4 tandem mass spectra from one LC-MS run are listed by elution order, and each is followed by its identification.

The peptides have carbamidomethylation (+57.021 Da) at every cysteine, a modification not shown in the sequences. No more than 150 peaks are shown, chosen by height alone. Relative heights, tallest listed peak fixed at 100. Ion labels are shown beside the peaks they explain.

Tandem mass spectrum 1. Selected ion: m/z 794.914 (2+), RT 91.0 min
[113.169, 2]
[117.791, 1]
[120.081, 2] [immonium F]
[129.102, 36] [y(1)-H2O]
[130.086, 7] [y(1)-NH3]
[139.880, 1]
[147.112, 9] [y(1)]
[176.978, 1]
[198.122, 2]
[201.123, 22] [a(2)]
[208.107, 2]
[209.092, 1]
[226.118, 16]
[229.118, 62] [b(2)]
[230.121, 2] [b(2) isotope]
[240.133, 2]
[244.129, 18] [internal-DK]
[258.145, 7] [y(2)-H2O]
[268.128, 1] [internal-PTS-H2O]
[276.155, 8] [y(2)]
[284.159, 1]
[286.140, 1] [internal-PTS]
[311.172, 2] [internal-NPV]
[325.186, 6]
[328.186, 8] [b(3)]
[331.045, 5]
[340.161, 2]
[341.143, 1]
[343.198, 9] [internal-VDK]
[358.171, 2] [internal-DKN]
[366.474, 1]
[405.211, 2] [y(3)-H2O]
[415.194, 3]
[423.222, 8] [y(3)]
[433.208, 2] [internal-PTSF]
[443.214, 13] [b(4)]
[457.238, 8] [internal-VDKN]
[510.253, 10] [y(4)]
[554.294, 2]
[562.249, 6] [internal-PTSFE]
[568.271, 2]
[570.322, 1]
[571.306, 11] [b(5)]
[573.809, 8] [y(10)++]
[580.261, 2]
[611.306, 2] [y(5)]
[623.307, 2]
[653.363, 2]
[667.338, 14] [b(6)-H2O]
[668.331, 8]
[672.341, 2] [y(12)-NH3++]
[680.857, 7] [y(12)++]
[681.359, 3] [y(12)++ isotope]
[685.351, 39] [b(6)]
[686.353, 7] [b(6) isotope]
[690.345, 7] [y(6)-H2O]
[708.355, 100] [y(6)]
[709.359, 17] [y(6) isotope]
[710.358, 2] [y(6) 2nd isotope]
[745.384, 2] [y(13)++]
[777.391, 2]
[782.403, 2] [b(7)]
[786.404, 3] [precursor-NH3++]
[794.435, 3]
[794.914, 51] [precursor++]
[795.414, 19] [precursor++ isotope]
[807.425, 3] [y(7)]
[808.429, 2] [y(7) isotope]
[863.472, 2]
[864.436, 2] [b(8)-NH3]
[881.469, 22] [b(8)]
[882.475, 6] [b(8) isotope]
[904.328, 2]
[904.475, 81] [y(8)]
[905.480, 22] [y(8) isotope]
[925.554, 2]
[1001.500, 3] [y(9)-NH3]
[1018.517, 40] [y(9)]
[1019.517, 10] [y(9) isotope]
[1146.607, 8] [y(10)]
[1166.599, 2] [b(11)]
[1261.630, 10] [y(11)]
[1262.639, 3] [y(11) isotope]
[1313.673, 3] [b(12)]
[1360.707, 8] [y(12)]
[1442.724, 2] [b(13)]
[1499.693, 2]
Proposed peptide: VEVDKNPVPTSFEK (99%)
Calculated monoisotopic mass: 1587.8144 Da
Explained intensity: 91%
Residues whose order the peaks leave open: none

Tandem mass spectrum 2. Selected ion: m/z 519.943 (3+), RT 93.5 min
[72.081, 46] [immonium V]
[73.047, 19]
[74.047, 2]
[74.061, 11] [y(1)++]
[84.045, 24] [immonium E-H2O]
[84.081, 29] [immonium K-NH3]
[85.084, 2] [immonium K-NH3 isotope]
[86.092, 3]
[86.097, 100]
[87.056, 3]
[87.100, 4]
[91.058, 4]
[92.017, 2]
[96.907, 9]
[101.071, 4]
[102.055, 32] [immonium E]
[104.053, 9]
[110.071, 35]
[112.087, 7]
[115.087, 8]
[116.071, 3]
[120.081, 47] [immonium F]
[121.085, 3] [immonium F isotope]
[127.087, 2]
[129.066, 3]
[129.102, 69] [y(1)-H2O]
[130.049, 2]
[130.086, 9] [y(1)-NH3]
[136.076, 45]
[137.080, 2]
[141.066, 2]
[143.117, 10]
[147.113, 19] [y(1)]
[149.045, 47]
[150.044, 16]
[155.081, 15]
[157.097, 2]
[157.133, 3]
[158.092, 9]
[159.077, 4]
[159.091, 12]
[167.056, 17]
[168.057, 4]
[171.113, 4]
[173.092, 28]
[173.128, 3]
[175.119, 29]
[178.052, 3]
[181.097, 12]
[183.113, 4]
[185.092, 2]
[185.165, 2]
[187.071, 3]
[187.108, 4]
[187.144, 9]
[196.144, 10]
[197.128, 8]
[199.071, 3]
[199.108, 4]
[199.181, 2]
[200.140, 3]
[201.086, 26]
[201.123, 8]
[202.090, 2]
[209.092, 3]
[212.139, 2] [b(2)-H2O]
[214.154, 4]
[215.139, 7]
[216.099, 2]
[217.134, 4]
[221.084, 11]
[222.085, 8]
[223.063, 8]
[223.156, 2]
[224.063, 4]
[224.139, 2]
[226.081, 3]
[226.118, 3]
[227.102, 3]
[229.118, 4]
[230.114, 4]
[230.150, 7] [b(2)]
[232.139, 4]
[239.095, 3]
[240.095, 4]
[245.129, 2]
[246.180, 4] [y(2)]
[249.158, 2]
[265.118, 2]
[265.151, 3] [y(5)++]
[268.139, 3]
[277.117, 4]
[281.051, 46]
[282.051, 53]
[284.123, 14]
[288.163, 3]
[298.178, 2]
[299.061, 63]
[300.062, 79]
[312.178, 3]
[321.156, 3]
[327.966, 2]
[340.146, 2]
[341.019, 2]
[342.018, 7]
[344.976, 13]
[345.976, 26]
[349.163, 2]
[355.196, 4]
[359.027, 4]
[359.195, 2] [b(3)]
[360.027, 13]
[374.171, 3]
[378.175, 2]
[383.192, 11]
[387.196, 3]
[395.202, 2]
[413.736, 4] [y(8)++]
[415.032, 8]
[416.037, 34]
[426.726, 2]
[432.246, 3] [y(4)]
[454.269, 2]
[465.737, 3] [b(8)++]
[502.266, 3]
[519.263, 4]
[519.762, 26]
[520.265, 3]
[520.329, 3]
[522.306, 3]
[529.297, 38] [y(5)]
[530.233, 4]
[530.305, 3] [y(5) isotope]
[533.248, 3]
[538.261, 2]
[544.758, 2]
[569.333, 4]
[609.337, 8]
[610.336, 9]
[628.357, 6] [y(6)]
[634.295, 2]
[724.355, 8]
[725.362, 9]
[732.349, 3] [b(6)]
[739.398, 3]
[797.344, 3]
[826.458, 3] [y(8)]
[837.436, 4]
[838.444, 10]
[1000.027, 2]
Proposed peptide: TKEPFEPTVPGEVK (90%)
Calculated monoisotopic mass: 1556.8086 Da
Explained intensity: 24%
Residues whose order the peaks leave open: T1-K2, P4-E6, P7-T8, G11-E12

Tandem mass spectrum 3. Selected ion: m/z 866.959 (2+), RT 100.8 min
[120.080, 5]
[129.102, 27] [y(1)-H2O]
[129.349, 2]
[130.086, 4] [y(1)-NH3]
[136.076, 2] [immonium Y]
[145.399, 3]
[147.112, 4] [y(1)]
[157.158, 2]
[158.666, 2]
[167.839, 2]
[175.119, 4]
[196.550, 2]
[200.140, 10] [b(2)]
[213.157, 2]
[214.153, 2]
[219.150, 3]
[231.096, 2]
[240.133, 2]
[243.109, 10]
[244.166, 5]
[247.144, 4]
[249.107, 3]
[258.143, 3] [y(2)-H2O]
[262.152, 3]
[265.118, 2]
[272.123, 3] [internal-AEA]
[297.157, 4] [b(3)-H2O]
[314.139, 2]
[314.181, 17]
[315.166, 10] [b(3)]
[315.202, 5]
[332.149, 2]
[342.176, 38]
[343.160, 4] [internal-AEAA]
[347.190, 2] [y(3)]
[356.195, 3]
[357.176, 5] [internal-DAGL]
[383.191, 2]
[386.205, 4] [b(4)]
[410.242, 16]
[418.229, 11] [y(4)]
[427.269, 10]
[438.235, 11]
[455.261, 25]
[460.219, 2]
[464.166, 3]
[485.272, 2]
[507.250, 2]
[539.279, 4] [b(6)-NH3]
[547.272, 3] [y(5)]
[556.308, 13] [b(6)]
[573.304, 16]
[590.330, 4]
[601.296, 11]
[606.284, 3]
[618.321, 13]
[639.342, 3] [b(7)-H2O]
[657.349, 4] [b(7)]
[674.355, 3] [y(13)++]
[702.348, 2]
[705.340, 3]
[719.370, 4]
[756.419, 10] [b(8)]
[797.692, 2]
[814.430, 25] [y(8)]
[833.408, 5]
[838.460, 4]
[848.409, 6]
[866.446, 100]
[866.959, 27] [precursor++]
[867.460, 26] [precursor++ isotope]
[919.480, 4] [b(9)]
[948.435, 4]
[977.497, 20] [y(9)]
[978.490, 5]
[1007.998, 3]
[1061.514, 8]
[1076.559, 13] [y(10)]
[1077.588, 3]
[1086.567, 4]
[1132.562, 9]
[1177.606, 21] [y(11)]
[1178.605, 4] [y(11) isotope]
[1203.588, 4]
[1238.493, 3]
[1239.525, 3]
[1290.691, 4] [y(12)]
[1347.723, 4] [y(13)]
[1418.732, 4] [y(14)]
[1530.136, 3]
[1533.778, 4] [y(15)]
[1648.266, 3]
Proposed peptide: AKDAGLTVYPVAEAAEK (99%)
Calculated monoisotopic mass: 1731.9043 Da
Explained intensity: 40%
Residues whose order the peaks leave open: A1-K2, P10-A12, A15-E16

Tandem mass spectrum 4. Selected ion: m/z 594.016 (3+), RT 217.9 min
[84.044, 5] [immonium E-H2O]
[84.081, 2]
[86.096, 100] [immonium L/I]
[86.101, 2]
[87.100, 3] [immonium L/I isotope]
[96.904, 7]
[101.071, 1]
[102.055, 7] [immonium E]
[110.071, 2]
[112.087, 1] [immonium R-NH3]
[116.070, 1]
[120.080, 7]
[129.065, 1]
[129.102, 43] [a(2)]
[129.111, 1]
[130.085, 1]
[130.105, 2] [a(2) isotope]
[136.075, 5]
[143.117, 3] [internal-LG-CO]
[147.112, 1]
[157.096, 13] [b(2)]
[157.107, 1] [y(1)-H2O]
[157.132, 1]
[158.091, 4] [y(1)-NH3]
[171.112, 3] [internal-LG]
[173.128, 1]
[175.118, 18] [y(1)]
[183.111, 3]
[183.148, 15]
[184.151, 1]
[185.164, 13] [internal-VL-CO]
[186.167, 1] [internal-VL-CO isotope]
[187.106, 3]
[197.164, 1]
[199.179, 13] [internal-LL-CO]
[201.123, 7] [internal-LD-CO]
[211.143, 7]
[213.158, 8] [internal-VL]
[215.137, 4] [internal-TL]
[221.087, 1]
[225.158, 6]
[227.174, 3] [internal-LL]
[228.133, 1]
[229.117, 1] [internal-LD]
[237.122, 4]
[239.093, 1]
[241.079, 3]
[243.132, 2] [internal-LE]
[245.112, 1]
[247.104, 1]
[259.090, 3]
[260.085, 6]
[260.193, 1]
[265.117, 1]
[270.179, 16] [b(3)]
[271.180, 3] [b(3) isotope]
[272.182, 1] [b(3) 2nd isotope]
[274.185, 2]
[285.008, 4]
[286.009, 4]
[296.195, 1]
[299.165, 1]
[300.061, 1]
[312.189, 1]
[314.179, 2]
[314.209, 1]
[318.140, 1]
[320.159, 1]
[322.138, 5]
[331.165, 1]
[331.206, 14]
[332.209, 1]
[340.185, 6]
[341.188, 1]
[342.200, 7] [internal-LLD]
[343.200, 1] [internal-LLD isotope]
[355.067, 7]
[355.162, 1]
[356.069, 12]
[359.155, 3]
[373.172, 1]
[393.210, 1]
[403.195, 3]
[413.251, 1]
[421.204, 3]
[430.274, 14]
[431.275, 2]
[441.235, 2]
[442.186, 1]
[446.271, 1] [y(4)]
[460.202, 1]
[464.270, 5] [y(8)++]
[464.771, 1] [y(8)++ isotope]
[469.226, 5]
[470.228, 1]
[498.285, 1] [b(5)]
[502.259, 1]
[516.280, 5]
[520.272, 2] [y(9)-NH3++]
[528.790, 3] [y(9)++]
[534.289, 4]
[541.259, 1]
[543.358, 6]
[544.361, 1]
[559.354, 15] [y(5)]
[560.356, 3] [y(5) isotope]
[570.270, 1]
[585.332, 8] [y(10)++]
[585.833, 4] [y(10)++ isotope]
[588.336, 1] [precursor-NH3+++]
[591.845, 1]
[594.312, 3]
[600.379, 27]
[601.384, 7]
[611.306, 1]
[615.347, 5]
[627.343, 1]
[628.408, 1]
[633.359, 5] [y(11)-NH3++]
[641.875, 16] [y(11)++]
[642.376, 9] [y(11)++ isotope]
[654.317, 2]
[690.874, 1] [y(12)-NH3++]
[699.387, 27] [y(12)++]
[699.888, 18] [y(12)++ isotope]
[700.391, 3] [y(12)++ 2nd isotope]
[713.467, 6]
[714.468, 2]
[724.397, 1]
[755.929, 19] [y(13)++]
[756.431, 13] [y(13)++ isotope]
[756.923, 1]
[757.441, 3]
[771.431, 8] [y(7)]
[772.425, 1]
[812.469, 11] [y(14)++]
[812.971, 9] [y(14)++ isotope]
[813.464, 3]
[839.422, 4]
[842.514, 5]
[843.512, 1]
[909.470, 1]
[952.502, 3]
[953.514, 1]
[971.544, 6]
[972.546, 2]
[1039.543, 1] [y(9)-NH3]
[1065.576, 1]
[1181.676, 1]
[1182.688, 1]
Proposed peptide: GVLLDLLERPDLGTLR (99%)
Calculated monoisotopic mass: 1779.0254 Da
Explained intensity: 60%
Residues whose order the peaks leave open: G1-V2, P10-D11, G13-L15

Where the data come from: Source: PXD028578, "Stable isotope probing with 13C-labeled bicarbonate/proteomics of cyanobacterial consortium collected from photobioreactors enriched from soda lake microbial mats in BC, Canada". Sample source (organism): Phormidium sp. OSCR. Cell pellets lysed in SDT buffer with bead beating and heating; FASP tryptic digestion; nanoLC on 50 cm PepMap C18 column, 260 min gradient, Q Exactive Plus Orbitrap; 13C/12C of peptides by Calis-p. Sample details: material: cell pellet; treatment: 13C-bicarbonate (2% 13C); setting: stirred photobioreactor, 16:8 h light:dark. Cleaved with trypsin. The fragments were produced by HCD.